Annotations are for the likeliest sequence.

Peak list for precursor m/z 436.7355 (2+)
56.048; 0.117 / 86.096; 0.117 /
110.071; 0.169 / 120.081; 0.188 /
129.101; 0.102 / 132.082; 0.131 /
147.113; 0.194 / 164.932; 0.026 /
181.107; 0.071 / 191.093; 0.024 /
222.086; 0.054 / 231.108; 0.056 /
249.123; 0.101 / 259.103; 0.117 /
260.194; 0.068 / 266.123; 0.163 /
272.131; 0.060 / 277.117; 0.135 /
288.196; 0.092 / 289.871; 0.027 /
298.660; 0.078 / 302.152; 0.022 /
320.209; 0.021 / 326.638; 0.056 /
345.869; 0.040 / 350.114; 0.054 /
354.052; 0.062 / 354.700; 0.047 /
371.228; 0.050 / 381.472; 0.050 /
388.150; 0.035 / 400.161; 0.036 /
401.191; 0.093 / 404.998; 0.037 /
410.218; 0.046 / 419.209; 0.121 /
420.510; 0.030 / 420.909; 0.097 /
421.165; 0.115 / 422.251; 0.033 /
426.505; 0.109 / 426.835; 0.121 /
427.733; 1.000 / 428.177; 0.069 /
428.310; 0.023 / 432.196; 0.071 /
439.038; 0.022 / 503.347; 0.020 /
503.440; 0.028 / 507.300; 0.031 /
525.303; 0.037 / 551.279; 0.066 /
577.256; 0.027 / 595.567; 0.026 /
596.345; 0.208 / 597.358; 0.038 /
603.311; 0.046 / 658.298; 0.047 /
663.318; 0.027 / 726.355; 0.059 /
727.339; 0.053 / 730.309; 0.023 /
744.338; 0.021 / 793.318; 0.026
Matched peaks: {"immonium L/I": 86.10, "immonium H": 110.07, "immonium F": 120.08, "y1-18": 129.10, "y1": 147.11, "a2": 249.12, "b2-18": 259.10, "y2": 260.19, "internal-HQ": 266.12, "b2": 277.12, "y3-17": 371.23, "p-18^2": 427.73, "y4-18": 507.30, "y5": 596.35, "b6": 726.36}
Peptide candidates:
1. EFAHQLK (low)
Measured neutral mass: 871.456 Da

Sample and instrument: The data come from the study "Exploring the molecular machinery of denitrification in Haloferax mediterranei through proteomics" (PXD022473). The biological source of the sample is Haloferax mediterranei ATCC 33500. Conditions of this sample: strain: R-4 (ATCC 33500); material: membrane fraction (detergent micelles); genotype: wild type; treatment: anaerobic with 50 mM nitrate (denitrifying); time: 6 days anaerobic incubation; medium: 20% salt water with 0.5% yeast extract; extract: Triton X-100 solubilised membrane proteins; method: reversed-phase peptide LC, positive ESI QTOF, Auto MS/MS. The peptides come from proteins digested with trypsin. Fragmentation method: CID.